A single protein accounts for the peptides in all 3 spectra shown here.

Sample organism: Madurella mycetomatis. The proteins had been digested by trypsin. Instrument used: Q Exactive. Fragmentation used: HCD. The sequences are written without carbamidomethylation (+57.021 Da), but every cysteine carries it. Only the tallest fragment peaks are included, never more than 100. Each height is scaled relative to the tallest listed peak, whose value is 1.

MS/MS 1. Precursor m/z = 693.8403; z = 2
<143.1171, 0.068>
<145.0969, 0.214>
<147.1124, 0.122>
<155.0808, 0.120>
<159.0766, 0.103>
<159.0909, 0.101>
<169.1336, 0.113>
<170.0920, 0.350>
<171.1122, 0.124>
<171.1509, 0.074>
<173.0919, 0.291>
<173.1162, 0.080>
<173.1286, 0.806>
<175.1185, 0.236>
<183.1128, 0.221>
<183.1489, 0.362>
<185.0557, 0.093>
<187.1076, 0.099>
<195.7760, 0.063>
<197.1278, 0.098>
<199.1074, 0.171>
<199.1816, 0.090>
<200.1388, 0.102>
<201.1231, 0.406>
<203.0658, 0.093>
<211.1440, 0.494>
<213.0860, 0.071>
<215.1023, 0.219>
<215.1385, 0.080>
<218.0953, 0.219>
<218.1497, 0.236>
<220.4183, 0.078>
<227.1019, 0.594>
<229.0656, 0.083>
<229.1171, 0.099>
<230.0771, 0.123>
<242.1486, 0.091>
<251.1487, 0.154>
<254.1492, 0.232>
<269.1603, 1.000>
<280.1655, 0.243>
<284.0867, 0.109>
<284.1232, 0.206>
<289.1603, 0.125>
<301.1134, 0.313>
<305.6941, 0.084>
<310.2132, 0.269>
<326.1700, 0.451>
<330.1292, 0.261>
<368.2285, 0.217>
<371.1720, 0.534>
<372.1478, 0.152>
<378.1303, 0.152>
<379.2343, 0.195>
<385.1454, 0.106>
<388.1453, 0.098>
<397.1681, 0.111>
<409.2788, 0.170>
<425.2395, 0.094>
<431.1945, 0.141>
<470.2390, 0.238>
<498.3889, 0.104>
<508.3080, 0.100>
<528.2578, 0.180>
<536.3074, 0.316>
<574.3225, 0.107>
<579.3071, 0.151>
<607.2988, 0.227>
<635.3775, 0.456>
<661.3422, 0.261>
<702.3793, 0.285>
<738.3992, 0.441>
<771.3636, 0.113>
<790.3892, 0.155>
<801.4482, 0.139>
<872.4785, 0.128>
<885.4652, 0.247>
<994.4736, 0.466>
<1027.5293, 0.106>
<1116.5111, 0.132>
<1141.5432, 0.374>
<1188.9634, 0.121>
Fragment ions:
| m/z | ion |
|---|---|
| 145.0969 | a2 |
| 155.0808 | b2-18 |
| 173.0919 | b2 |
| 251.1487 | y2-18 |
| 254.1492 | b3-18 |
| 269.1603 | y2 |
| 368.2285 | y3 |
| 528.2578 | y4 |
| 738.3992 | y6 |
| 885.4652 | y7 |
Best match: ATVDDFPLCVHL 99%

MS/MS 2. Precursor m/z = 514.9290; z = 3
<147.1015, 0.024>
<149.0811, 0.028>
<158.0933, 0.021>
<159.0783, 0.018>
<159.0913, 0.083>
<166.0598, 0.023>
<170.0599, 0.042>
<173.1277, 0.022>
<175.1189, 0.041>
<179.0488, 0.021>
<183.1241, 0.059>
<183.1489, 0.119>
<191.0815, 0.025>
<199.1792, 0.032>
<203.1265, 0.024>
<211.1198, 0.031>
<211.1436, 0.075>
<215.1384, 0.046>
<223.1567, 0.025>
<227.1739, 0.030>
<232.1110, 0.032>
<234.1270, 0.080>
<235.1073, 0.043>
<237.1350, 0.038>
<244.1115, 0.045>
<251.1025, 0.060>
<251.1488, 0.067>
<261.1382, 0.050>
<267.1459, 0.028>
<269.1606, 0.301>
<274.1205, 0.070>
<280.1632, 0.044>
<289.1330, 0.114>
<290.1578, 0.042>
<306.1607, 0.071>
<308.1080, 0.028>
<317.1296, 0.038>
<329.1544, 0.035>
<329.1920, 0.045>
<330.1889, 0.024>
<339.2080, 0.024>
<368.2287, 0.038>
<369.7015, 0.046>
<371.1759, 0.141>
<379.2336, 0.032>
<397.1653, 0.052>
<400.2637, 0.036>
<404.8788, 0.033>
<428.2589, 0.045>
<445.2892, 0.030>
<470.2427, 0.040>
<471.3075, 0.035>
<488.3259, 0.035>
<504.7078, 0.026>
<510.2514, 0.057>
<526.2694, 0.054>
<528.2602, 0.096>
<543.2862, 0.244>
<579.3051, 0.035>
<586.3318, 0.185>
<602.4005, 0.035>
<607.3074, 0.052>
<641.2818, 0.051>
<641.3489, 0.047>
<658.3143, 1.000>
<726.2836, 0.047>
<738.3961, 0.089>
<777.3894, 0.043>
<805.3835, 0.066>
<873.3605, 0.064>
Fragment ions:
| m/z | ion |
|---|---|
| 183.1489 | PL-28 internal |
| 211.1198 | b2-17 |
| 211.1436 | PL internal |
| 237.1350 | VH internal |
| 251.1488 | y2-18 |
| 269.1606 | y2 |
| 274.1205 | LC internal |
| 329.1920 | b3 |
| 368.2287 | y3 |
| 369.7015 | y6(2+) |
| 371.1759 | PLC internal |
| 397.1653 | CVH internal |
| 400.2637 | a4 |
| 428.2589 | b4 |
| 470.2427 | PLCV internal |
| 510.2514 | y4-18 |
| 528.2602 | y4 |
| 543.2862 | b5 |
| 641.2818 | b6-17 |
| 641.3489 | y5 |
| 658.3143 | b6 |
| 738.3961 | y6 |
| 777.3894 | a7 |
| 805.3835 | b7 |
Best match: RATVDDFPLCVHL 99%

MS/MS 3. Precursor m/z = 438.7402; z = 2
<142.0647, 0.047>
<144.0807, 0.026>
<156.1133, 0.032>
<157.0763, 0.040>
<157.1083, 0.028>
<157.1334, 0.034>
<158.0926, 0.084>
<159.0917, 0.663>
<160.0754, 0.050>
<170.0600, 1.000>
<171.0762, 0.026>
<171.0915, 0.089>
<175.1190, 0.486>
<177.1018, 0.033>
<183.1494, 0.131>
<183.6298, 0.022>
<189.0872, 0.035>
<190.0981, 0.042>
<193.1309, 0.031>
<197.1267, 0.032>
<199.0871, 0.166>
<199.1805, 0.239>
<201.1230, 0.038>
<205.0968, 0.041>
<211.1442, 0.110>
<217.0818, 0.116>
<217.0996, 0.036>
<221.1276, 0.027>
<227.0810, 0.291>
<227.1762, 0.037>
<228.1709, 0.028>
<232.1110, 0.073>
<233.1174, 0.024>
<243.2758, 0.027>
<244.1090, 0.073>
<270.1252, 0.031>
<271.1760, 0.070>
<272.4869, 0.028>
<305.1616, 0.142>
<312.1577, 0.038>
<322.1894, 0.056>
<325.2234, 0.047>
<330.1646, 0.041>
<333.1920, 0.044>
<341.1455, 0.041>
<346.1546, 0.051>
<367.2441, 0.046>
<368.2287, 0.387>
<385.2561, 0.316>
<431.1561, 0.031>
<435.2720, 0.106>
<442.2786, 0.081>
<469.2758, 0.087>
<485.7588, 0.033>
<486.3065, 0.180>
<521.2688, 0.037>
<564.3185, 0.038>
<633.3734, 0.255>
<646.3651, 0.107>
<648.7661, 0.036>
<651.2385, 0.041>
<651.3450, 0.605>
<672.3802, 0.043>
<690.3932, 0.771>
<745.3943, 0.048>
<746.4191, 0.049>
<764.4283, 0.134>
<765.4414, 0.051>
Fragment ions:
| m/z | ion |
|---|---|
| 157.1083 | y1-18 |
| 158.0926 | y1-17 |
| 159.0917 | W immonium |
| 175.1190 | y1 |
| 177.1018 | GF-28 internal |
| 183.1494 | PL-28 internal |
| 205.0968 | GF internal |
| 211.1442 | PL internal |
| 244.1090 | b2 |
| 271.1760 | y2-17 |
| 367.2441 | y3-18 |
| 368.2287 | y3-17 |
| 385.2561 | y3 |
| 469.2758 | y4-17 |
| 486.3065 | y4 |
| 633.3734 | y5 |
| 672.3802 | y6-18 |
| 690.3932 | y6 |
Best match: WGFTPLR 99%

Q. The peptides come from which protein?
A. Uncharacterized protein (MMYC01_205611, A0A175W0T9).

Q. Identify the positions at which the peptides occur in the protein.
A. RATVDDFPLCVHL (40-52), ATVDDFPLCVHL (41-52), WGFTPLR (171-177).

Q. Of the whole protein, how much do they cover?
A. 20 of its 219 residues (9%).